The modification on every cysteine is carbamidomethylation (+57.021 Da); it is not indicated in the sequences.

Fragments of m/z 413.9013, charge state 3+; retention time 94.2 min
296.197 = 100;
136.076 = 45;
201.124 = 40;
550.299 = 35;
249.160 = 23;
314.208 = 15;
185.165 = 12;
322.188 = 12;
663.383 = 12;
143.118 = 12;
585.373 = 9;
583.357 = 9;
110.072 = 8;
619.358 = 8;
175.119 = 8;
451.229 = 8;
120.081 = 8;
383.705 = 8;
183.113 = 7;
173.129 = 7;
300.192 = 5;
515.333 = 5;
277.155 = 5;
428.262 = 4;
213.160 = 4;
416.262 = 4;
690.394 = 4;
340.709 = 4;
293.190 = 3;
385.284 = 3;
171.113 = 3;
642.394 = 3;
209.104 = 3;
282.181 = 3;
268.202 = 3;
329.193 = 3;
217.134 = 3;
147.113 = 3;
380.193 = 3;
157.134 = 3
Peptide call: GILEHAPAIYR
Reliability: tentative
Could also be: VALYRSIDFR, tentative
Another sequence also explains some of the peaks.
Explained peaks for the leading candidate:
175.119 y1
619.358 y5
690.394 y6
171.113 b2
550.299 b5
143.118 a2
282.181 internal PAI
380.193 internal LEH
451.229 internal LEHA
110.072 imm H
136.076 imm Y

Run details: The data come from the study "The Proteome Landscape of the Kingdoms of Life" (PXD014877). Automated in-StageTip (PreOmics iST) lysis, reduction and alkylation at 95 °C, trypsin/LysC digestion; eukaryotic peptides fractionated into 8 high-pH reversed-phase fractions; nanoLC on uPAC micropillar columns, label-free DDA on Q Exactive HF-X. Proteolytic enzyme: trypsin. Fragmentation was carried out by HCD.